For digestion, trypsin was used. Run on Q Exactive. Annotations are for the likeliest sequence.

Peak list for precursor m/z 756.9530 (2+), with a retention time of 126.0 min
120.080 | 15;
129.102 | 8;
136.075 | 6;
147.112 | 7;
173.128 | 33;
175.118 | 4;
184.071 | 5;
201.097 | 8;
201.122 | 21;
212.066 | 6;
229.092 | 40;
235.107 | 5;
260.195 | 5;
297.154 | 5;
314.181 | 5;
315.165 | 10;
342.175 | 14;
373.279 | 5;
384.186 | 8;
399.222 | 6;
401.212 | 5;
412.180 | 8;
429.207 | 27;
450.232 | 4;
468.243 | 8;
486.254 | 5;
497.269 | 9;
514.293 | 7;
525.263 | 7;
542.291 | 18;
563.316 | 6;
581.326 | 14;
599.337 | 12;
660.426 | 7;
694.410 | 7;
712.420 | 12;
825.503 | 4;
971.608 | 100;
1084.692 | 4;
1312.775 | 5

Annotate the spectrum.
{"y1+ +K": 147.112, "y2+ +L": 260.195, "y3+ +I": 373.279, "y6+ +SSI": 660.426, "y9+ +PTI": 971.608, "y10+ +I": 1084.692, "y12+ +NN": 1312.775, "b2+ +TV": 201.122, "b3+ +N": 315.165, "b4+ +N": 429.207, "b5+ +I": 542.291, "y1-H2O+": 129.102, "b3-H2O+": 297.154, "b4-NH3+": 412.180, "b5-NH3+": 525.263, "a2+": 173.128, "a4+": 401.212, "a5+": 514.293, "internal NN-CO": 201.097, "internal NN": 229.092, "internal NNI": 342.175, "internal PTIS": 399.222, "internal PTISS": 486.254, "internal PTISSI": 599.337}

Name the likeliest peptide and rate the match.
TVNNIPTISSIILK [99%]

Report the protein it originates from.
VWFD domain-containing protein (A0A671UB16), residues 80 to 93.

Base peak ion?
The ion y9+ gives the peak at m/z 971.608; it corresponds to the last 9 residues (PTISSIILK), charge 1+.

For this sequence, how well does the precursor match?
Calc. m/z 756.9534, error -0.6 ppm.